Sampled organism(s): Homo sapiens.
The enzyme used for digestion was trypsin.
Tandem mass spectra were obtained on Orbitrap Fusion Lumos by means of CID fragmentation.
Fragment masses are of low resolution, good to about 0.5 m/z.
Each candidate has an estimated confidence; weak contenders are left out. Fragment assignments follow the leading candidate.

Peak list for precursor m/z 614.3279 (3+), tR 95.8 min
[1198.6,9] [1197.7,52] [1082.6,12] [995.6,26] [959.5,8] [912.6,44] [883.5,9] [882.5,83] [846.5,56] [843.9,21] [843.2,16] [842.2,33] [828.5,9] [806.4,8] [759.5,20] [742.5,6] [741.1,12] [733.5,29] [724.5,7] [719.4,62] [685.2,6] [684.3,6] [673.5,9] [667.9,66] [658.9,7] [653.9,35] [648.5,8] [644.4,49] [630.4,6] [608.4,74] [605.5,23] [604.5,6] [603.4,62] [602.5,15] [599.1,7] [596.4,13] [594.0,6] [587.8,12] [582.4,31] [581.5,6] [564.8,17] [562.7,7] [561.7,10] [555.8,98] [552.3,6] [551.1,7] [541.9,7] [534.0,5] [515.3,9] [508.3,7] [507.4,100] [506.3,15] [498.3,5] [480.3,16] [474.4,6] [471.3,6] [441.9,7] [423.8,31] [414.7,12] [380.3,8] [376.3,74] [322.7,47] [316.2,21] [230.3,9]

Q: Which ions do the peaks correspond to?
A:
| m/z | ion |
|---|---|
| 376.3 | y1 +K(tmt) |
| 507.4 | y2 +M |
| 644.4 | y3 +H |
| 322.7 | y3 2+ |
| 759.5 | y4 +D |
| 380.3 | y4 2+ |
| 846.5 | y5 +S |
| 423.8 | y5 2+ |
| 959.5 | y6 +I |
| 480.3 | y6 2+ |
| 561.7 | y7 2+ +Y |
| 684.3 | y10 2+ +SSA |
| 741.1 | y11 2+ +L |
| 474.4 | b2 +(tmt)-ML |
| 648.5 | b4 +SS |
| 719.4 | b5 +A |
| 882.5 | b6 +Y |
| 441.9 | b6 2+ |
| 995.6 | b7 +I |
| 498.3 | b7 2+ |
| 1082.6 | b8 +S |
| 541.9 | b8 2+ |
| 1197.7 | b9 +D |
| 667.9 | b10 2+ +H |
| 733.5 | b11 2+ +M |
| 742.5 | y4-NH3 |
| 828.5 | y5-H2O |
| 471.3 | y6-H2O 2+ |
| 630.4 | b4-H2O |
| 658.9 | b10-H2O 2+ |
| 724.5 | b11-H2O 2+ |
| 608.4 | prec-H2O 3+ |
| 508.3 | y2 iso1 |
| 883.5 | b6 iso1 |
| 1198.6 | b9 iso1 |

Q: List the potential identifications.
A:
1. (tmt)-MLSSAYISDHMK(tmt) | confident

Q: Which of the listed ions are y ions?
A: y1, y2, y3, y4, y5, y6, y7, y10 and y11.

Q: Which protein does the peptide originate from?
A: Myc-associated zinc finger protein (MAZ, P56270), residues 400 to 411.